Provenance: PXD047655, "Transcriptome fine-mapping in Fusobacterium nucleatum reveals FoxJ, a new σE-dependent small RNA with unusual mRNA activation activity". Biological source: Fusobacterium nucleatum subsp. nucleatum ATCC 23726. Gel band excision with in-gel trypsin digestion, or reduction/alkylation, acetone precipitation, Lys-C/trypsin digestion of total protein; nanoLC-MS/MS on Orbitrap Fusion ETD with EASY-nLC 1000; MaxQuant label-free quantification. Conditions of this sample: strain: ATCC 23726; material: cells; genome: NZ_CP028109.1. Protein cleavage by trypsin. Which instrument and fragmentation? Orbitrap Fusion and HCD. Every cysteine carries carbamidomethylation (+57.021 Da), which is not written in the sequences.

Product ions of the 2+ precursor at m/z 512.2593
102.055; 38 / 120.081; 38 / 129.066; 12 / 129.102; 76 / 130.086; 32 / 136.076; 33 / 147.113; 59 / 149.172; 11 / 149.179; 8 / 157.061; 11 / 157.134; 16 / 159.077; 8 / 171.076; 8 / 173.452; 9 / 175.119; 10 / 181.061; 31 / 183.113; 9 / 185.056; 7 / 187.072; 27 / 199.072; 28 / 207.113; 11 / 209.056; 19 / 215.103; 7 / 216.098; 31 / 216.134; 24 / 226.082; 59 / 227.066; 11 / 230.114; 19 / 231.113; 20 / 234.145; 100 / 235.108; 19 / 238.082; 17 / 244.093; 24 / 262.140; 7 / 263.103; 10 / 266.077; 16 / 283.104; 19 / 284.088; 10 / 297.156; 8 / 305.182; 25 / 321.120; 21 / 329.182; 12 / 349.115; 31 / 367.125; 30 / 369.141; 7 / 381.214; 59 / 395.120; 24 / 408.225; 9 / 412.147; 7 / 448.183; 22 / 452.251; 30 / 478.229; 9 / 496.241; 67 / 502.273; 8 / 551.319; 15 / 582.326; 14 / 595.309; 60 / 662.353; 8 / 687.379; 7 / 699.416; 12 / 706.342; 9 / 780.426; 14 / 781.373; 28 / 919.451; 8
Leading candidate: NETQVFASK
Confidence: 0.99
Alternative assignments: -
Modifications: none
Elemental formula: C44H70N12O16
Calculated mass: 1022.5033 Da
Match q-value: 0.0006
Protein: DUF1016 domain-containing protein (HMPREF0397_0487, D5RBA2)
Location: 301-309
Neutral mass: 1022.504 Da
Fragment ions: 234.145 -> y2 | 129.102 -> y1-H2O | 147.113 -> y1 | 226.082 -> b2-H2O | 102.055 -> immonium E | 120.081 -> immonium F | 130.086 -> y1-NH3 | 216.098 -> a2 | 452.251 -> y4 | 305.182 -> y3 | 216.134 -> y2-H2O | 244.093 -> b2 | 551.319 -> y5 | 780.426 -> y7 | 329.182 -> internal TQV | 227.066 -> b2-NH3 | 662.353 -> y6-NH3
Apparently also in the isolation window: ENGEVDFSK (2+, m/z 512.73): 381.214 -> y3 | 496.241 -> y4 | 595.309 -> y5 | 781.373 -> y7